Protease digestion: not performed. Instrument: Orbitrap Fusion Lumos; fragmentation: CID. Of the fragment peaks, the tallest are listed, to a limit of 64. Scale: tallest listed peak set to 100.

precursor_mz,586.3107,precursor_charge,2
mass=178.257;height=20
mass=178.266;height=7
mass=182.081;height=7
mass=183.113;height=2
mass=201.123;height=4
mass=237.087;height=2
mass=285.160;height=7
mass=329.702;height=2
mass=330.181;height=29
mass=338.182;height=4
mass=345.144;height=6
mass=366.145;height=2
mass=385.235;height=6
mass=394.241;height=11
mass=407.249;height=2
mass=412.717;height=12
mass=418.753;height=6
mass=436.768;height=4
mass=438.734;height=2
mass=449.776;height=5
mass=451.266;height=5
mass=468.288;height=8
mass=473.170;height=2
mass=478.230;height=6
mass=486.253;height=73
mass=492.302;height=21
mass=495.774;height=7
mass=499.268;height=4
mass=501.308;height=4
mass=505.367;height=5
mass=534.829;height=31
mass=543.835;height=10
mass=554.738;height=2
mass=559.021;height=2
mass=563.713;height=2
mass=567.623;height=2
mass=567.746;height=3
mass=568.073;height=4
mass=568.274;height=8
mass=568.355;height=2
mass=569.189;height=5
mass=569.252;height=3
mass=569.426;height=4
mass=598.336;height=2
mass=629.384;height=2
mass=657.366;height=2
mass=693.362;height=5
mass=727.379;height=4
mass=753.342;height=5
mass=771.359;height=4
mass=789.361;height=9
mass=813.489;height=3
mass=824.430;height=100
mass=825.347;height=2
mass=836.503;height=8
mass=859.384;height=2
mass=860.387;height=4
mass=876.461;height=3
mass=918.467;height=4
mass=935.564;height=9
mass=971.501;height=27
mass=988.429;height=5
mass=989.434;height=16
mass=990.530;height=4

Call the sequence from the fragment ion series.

The precursor, m/z 586.3107 with charge state 2+, has neutral mass 1170.607 Da.

y series read C-terminus first; origin at water plus a proton (19.018):
y1 182.081: +163.063 = Y
y2 338.182: +156.101 = R
y3 451.266: +113.084 = L/I
y4 598.336: +147.070 = F
y5 727.379: +129.043 = E
y6 824.430: +97.051 = P
y7 971.501: +147.071 = F
Intact peptide (MH+) less the final y ion: 200.11 = a gap that may be L/I + S, or T + V (this step gives no order)

Putting the steps together: <200.11>FPEFLRY. This is not a full sequence. Mass does not tell L from I, so L stands for either.

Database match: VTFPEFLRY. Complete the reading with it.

200.11 = VT (calculated 200.116)
Whole peptide: calculated 1170.607 Da, measured 1170.607.

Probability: 0.99
Peaks accounted for: 824.430 [y6], 486.253 [y7++], 330.181 [b3-H2O], 971.501 [y7], 412.717 [y6++], 495.774 [b8++], 182.081 [y1], 451.266 [y3], 727.379 [y5], 201.123 [b2], 338.182 [y2], 183.113 [b2-H2O], 598.336 [y4]